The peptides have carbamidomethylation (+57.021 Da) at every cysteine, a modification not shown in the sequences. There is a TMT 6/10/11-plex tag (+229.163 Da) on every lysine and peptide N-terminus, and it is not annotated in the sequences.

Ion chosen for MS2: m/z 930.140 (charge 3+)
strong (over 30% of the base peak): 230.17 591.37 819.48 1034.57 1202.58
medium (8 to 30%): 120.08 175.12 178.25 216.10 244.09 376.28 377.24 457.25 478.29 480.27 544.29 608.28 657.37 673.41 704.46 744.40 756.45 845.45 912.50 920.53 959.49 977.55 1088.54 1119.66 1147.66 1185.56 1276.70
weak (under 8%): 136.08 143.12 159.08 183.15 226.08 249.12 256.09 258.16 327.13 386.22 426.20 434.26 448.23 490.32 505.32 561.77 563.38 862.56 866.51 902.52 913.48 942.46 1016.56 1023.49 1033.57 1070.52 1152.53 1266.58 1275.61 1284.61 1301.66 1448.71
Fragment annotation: 175.12 y1 +R | 608.28 y5 | 1023.49 y9 | 1152.53 y10 +E | 1266.58 y11 +N | 377.24 b1 +F | 478.29 b2 +T | 591.37 b3 +I | 704.46 b4 +I | 819.48 b5 +D | 920.53 b6 +T | 977.55 b7 +G | 1034.57 b8 +G | 1147.66 b9 +I | 1276.70 b10 +E | 258.16 y2-CH4SO | 386.22 y3-CH4SO | 457.25 y4-CH4SO | 544.29 y5-CH4SO | 657.37 y6-CH4SO | 744.40 y7-CH4SO | 845.45 y8-CH4SO | 959.49 y9-CH4SO | 1088.54 y10-CH4SO | 1202.58 y11-CH4SO | 1448.71 y13-CH4SO | 902.52 b6-H2O | 1016.56 b8-H2O | 563.38 a3 | 1119.66 a9 | 159.08 internal TG | 216.10 internal NT | 226.08 internal NE-H2O | 244.09 internal NE | 120.08 imm F | 230.17 cleaved tag
Candidates:
  FTIIDTGGIEFVNENTSISAQM[Oxidation]R: firm, 99%
Theoretical neutral mass: 2787.3952 Da; Cleavages seen: 15 of 22; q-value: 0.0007; Organism: Desulfitobacterium hafniense; Residues the ladder does not order: F11-V12, N15-I18, S19-M22

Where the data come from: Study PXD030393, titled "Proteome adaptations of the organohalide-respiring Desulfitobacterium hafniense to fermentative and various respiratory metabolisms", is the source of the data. The sample derives from Desulfitobacterium hafniense DCB-2. Experimental condition: strain: DCB-2; material: cells; extract: OFF-Gel peptide fraction; fraction: 01. The protein sample was treated with trypsin for digestion. The mass spectrometer used was Orbitrap Fusion Lumos, with HCD as the fragmentation method.